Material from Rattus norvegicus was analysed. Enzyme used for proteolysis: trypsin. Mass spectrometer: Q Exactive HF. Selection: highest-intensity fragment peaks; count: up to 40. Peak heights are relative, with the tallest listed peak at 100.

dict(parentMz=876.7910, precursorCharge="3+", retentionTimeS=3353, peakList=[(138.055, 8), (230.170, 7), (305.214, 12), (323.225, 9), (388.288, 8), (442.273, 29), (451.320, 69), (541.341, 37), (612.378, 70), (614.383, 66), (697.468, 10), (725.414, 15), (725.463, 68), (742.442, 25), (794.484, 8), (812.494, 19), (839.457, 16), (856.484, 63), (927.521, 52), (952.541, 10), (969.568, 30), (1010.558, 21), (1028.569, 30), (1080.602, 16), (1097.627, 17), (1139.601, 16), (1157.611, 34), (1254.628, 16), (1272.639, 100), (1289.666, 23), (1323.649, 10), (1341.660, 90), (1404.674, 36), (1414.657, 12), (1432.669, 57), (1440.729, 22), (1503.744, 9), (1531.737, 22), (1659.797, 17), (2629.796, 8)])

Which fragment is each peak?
[(305.214, "tag ion"), (442.273, "b1"), (451.320, "y1"), (541.341, "b2"), (612.378, "b3"), (614.383, "y2"), (697.468, "a4"), (725.414, "y3-NH3"), (725.463, "b4"), (742.442, "y3"), (794.484, "b5-H2O"), (812.494, "b5"), (839.457, "y4-NH3"), (856.484, "y4"), (927.521, "b6"), (952.541, "y5-NH3"), (969.568, "y5"), (1010.558, "b7-H2O"), (1028.569, "b7"), (1080.602, "y6-NH3"), (1097.627, "y6"), (1139.601, "b8-H2O"), (1157.611, "b8"), (1254.628, "b9-H2O"), (1272.639, "b9"), (1404.674, "a10"), (1414.657, "b10-H2O"), (1432.669, "b10"), (1503.744, "a11"), (1531.737, "b11"), (1659.797, "b12")]

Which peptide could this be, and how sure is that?
(tmtpro)-HVAISDTEDC(cam)VQLNQYK(tmtpro) [0.99]

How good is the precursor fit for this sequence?
Theory gives m/z 876.7910; the error is then 0.0 ppm.

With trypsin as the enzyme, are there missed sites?
It has none.

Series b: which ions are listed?
b1, b2, b3, b4, b5, b6, b7, b8, b9, b10, b11 and b12.

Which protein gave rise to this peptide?
Calcium/calmodulin-dependent protein kinase kinase 1 (Camkk1, P97756), residues 113 to 129.